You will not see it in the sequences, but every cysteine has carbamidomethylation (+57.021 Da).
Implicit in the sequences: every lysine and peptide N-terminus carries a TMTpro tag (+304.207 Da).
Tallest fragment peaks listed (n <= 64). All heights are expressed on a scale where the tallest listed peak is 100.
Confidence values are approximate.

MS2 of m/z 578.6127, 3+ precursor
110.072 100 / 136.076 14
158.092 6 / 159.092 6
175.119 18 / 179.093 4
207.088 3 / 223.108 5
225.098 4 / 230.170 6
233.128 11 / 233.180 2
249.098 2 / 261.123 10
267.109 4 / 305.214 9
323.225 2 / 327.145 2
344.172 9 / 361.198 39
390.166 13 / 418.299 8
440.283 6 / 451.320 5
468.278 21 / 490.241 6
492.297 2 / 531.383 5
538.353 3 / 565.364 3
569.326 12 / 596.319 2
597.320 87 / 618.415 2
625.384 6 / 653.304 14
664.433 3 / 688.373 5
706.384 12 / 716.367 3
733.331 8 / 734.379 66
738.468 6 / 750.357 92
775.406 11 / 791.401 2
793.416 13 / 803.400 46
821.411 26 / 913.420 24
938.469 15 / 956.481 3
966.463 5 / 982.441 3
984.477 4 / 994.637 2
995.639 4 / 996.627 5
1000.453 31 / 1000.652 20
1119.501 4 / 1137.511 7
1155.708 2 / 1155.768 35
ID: YEHSYPYEWR, 0.99
Formula: C76[13C]7H109N17[15N]2O22 | Theoretical neutral mass: 1732.8170 Da | Bond coverage: 9 of 9 | Protein: Isoleucine--tRNA ligase, mitochondrial (IARS2, A0A9F2WAB4) | Protein positions: 535-544 | Protein's organism: Python bivittatus | Observed mass: 1732.816 Da | Order not fixed by the main ion series: none
Fragment annotation:
110.072 imm(H)
136.076 imm(Y)
158.092 y_1-NH3
159.092 imm(W)
175.119 y_1
207.088 int(HS-H2O)
225.098 int(HS)
233.128 int(YP-CO)
249.098 int(EH-H2O)
261.123 int(YP)
267.109 int(EH)
305.214 tag ion
344.172 y_2-NH3
361.198 y_2
390.166 int(PYE)
440.283 a_1
468.278 b_1
490.241 y_3
569.326 a_2
597.320 b_2
653.304 y_4
706.384 a_3
716.367 b_3-H2O
733.331 y_5-NH3
734.379 b_3
750.357 y_5
793.416 a_4
803.400 b_4-H2O
821.411 b_4
913.420 y_6
956.481 a_5
966.463 b_5-H2O
982.441 y_7-H2O
984.477 b_5
1000.453 y_7
1119.501 y_8-H2O
1137.511 y_8

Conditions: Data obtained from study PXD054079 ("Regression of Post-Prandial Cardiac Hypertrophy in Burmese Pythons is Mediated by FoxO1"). The sample derives from Python bivittatus. Conditions of this sample: material: heart ventricle tissue; mixed: pooled feeding timepoints (TMT multiplex). Protein digestion was performed with trypsin. Analysis was carried out on Q Exactive HF-X. Fragments with a clear isotope pattern were recalculated as singly charged ions.